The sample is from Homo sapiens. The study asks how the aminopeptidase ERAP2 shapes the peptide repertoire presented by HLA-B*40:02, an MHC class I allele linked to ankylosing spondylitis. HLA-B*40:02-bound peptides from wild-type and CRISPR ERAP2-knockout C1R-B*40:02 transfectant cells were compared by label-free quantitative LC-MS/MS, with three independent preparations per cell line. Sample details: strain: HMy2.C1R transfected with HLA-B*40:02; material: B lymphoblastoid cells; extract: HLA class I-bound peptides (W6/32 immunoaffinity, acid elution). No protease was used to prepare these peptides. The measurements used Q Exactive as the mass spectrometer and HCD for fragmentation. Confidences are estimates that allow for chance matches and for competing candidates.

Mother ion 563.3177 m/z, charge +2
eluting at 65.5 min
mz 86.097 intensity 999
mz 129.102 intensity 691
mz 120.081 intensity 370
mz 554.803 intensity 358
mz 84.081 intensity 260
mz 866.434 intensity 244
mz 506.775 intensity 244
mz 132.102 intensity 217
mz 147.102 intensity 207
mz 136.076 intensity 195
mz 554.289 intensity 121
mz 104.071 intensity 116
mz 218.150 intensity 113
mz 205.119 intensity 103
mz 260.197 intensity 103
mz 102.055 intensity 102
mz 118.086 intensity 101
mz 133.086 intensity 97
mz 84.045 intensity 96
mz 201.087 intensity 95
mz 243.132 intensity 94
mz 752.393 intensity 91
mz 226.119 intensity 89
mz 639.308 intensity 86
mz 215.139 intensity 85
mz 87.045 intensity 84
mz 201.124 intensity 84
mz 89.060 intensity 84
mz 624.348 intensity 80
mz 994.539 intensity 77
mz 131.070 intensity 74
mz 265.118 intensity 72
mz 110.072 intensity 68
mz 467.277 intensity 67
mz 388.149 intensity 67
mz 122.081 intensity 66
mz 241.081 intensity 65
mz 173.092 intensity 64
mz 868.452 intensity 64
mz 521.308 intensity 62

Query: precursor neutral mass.
In daltons, 1124.621, from (m/z − 1.00728) × 2.

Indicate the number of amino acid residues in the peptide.
Length: 9 residues.

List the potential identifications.
  [Gln->pyro-Glu]-QEIERLNKL: 95%

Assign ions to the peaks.
| m/z | ion |
|---|---|
| 132.102 | y(1) +L |
| 260.197 | y(2) +K |
| 241.081 | b(2) +[Gln->pyro-Glu]-QE |
| 639.308 | b(5) +IER |
| 752.393 | b(6) +L |
| 866.434 | b(7) +N |
| 994.539 | b(8) +K |
| 84.045 | a(1) |
| 554.803 | p-NH3 2+ |
| 84.081 | immonium K-NH3 |
| 86.097 | immonium L/I |
| 102.055 | immonium E |

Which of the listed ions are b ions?
b2, b5, b6, b7 and b8.